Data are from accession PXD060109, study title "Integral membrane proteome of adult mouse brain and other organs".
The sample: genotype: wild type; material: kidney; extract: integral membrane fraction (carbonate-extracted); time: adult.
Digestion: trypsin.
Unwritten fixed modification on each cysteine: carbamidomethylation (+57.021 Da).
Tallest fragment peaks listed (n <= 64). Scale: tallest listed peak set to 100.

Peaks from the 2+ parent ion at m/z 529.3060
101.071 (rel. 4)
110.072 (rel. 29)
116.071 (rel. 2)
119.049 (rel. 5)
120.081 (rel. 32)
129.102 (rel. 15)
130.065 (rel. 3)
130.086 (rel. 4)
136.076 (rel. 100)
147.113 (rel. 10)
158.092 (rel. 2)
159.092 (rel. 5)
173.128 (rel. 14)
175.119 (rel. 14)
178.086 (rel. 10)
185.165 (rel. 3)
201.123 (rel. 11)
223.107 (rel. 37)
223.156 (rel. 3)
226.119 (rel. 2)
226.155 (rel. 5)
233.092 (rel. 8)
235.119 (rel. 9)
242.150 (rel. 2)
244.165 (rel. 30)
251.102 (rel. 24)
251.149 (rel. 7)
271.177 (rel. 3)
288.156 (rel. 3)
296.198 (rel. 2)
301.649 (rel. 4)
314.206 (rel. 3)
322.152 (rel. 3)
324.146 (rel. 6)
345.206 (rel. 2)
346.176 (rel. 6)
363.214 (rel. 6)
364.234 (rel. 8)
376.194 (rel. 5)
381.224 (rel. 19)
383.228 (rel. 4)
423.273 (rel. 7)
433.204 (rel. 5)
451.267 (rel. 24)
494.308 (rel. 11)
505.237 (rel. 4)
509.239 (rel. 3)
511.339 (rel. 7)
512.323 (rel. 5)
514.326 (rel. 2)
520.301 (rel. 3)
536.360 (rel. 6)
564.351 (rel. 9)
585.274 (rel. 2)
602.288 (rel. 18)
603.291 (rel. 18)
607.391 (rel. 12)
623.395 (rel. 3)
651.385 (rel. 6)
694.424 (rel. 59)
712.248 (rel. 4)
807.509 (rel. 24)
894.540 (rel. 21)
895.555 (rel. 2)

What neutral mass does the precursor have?
Take the m/z, subtract 1.00728, multiply what remains by 2, and you get 1056.597 Da.

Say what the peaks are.
147.113 → y(1) +K
244.165 → y(2) +P
381.224 → y(3) +H
494.308 → y(4) +I
607.391 → y(5) +I
694.424 → y(6) +S
807.509 → y(7) +I
894.540 → y(8) +S
251.102 → b(2) +YS
129.102 → y(1)-H2O
130.086 → y(1)-NH3
226.155 → y(2)-H2O
363.214 → y(3)-H2O
233.092 → b(2)-H2O
346.176 → b(3)-H2O
433.204 → b(4)-H2O
223.107 → a(2)
520.301 → parent-H2O++
173.128 → int. SI-CO
201.123 → int. SI
223.156 → int. IH-CO
235.119 → int. HP
251.149 → int. IH
288.156 → int. SIS
296.198 → int. ISI-H2O
314.206 → int. ISI
364.234 → int. IIH
451.267 → int. SIIH
110.072 → H immonium
136.076 → Y immonium

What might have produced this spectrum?
YSISIIHPK
Est. probability: 0.99

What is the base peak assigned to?
That peak, m/z 136.076, is Y immonium: the immonium ion of tyrosine.

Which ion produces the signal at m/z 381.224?
The annotation at m/z 381.224 is y(3), which stands for the last 3 residues (HPK), charge 1+.